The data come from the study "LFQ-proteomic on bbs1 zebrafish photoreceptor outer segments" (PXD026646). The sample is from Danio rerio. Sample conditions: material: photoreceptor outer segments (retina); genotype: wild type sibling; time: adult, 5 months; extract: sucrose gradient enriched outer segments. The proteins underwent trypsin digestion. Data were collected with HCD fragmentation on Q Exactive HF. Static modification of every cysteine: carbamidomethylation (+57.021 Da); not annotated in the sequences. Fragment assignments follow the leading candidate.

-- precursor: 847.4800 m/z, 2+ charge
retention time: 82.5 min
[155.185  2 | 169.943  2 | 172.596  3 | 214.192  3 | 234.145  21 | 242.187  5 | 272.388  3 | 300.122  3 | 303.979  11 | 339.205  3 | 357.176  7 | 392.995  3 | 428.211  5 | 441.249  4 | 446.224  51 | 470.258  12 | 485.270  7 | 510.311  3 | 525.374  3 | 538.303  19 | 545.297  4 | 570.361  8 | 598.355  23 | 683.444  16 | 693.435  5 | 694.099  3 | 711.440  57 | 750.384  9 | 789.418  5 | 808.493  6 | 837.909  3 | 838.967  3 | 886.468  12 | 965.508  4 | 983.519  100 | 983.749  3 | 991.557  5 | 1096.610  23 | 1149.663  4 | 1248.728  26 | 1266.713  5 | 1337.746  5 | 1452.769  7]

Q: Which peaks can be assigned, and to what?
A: 234.145 [y2 +SK], 446.224 [y4 +PD], 545.297 [y5 +V], 789.418 [y7 +PF], 886.468 [y8 +P], 983.519 [y9 +P], 1096.610 [y10 +L], 1266.713 [y12 +GI], 1337.746 [y13 +A], 1452.769 [y14 +D], 242.187 [b2 +KL], 485.270 [b5 +DAG], 598.355 [b6 +I], 711.440 [b7 +L], 808.493 [b8 +P], 1149.663 [b11 +PPF], 1248.728 [b12 +V], 428.211 [y4-H2O], 965.508 [y9-H2O], 339.205 [b3-H2O], 693.435 [b7-H2O], 214.192 [a2], 570.361 [a6], 683.444 [a7], 838.967 [precursor-NH3++], 357.176 [LDAG internal], 441.249 [PPFV internal], 538.303 [PPPFV internal]

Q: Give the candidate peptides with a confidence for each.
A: KLDAGILPPPFVPDSK
Confidence: very high